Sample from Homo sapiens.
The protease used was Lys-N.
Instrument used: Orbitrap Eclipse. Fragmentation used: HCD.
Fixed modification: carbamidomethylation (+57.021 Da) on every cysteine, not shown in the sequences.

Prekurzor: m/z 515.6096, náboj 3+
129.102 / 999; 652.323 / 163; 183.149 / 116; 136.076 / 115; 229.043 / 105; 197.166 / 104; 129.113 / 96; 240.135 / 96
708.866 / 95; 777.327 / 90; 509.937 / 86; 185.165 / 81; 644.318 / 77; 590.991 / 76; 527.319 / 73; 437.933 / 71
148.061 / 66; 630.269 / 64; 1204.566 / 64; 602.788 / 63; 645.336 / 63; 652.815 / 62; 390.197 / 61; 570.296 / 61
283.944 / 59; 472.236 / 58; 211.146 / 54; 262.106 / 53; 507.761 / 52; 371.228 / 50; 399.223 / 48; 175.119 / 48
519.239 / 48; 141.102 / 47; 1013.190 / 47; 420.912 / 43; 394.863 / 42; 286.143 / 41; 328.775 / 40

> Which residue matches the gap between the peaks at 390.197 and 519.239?
The difference is 129.042, which corresponds to glutamate (E), residue mass 129.043.

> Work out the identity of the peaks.
y1 +E = 148.061 | y2 +N = 262.106 | y3 +K = 390.197 | y4 +E = 519.239 | y6 +EE = 777.327 | y10 = 1204.566 | y10^2 = 602.788 | y11^2 +V = 652.323 | y12^2 +L = 708.866 | b5 = 527.319 | y5-18 = 630.269 | precursor-17^3 = 509.937 | internal-EIK = 371.228 | internal-LVGE = 399.223

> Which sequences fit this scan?
#1 KLVGEIKEEEKNE | firm

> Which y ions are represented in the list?
y1, y2, y3, y4, y6, y10, y11 and y12.

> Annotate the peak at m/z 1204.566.
m/z 1204.566: y10, the last 10 residues (GEIKEEEKNE), charge 1+.

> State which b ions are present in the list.
b5.